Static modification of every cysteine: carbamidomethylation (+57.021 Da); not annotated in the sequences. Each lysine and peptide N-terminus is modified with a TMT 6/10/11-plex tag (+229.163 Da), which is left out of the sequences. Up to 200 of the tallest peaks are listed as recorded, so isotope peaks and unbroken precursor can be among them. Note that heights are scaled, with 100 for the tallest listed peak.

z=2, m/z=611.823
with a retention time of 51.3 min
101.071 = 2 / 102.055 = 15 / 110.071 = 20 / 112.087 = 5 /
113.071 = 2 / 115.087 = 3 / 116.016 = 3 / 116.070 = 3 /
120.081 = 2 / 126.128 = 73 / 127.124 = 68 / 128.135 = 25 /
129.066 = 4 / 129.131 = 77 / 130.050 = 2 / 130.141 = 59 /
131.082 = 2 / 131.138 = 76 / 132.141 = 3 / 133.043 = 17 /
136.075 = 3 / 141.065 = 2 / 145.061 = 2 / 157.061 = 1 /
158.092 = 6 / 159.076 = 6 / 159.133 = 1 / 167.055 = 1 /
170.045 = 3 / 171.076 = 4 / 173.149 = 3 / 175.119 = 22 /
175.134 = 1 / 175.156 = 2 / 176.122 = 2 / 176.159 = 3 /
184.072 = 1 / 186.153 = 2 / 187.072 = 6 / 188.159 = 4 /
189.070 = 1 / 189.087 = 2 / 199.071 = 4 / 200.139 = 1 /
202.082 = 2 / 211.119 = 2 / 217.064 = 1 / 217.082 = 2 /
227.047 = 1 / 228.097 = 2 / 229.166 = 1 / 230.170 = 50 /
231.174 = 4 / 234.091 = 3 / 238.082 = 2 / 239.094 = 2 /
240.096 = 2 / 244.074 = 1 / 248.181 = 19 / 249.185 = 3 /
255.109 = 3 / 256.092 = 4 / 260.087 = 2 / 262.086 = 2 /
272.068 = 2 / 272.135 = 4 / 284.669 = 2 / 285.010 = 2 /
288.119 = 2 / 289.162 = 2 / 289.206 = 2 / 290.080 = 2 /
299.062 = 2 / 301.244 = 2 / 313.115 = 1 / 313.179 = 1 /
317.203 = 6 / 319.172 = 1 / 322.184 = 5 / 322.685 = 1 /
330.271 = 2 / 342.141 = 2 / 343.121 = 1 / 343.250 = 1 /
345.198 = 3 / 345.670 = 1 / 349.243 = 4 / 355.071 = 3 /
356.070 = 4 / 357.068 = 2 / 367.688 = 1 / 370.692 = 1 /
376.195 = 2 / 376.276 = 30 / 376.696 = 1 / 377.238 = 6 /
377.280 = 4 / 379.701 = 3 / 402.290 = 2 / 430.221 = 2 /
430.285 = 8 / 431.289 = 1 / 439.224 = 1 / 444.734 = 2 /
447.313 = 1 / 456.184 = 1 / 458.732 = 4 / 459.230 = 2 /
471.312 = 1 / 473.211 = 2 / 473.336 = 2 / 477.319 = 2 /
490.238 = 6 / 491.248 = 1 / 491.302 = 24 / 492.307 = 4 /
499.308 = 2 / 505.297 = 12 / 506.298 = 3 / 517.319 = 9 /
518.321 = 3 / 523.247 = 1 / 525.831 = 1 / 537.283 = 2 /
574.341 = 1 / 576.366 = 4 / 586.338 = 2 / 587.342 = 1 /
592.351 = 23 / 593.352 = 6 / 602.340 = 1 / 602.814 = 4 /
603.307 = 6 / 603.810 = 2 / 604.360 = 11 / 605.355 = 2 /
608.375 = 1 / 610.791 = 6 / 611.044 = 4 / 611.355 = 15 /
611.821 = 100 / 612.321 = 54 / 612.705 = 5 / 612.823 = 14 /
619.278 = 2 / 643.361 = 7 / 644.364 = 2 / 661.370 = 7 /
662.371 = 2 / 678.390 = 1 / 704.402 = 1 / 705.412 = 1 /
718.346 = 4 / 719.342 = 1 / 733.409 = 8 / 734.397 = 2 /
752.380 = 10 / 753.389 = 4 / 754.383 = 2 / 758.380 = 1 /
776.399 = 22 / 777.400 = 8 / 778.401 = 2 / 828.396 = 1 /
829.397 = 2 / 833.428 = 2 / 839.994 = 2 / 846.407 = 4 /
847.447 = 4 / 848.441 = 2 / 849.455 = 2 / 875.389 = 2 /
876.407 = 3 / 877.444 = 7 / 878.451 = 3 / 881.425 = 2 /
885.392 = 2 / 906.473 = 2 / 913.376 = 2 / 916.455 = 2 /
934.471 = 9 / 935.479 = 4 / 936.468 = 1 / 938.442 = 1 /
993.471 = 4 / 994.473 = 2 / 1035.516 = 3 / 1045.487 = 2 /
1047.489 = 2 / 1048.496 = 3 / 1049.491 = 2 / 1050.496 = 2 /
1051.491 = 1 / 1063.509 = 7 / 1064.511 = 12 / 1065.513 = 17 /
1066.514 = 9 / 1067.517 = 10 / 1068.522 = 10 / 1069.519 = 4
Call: FQVENSNR
Confidence: 99%
Other contenders: n/a
Modified residues: only the fixed ones; Calculated mass: 1221.6305 Da; Protein: Alpha-2-macroglobulin (A2M, Q7SIH1); Location: 1327-1334; Species: Bos taurus; Measured neutral mass: 1221.631 Da; Residues whose order the peaks leave open: none
Peak identities: 175.119 -> y1, 289.162 -> y2, 376.195 -> y3, 490.238 -> y4, 619.278 -> y5, 718.346 -> y6, 846.407 -> y7, 377.238 -> b1, 505.297 -> b2, 604.360 -> b3, 733.409 -> b4, 847.447 -> b5, 934.471 -> b6, 158.092 -> y1-NH3, 272.135 -> y2-NH3, 473.211 -> y4-NH3, 828.396 -> y7-H2O, 916.455 -> b6-H2O, 349.243 -> a1, 576.366 -> a3, 705.412 -> a4, 602.814 -> p-H2O 2+, 603.307 -> p-NH3 2+, 611.821 -> p 2+, 101.071 -> immonium Q, 102.055 -> immonium E, 112.087 -> immonium R-NH3, 120.081 -> immonium F, 230.170 -> tag ion, 126.128 -> reporter ion, 127.124 -> reporter ion, 128.135 -> reporter ion, 129.131 -> reporter ion, 130.141 -> reporter ion, 131.138 -> reporter ion, 132.141 -> reporter ion isotope, 176.122 -> y1 isotope, 231.174 -> tag ion isotope, 506.298 -> b2 isotope, 603.810 -> p-NH3 2+ isotope, 612.321 -> p 2+ isotope, 612.823 -> p 2+ 2nd isotope, 935.479 -> b6 isotope

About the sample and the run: Sampled organism(s): Bos taurus. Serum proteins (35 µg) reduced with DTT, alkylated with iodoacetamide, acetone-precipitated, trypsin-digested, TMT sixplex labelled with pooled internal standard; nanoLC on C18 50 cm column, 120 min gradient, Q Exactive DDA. Sample conditions: material: serum; time: 12-24 h after calving; mixed groups: retained placenta and physiologic puerperium samples plus pooled internal standard. Digestion enzyme: trypsin. Analysis was carried out on Q Exactive.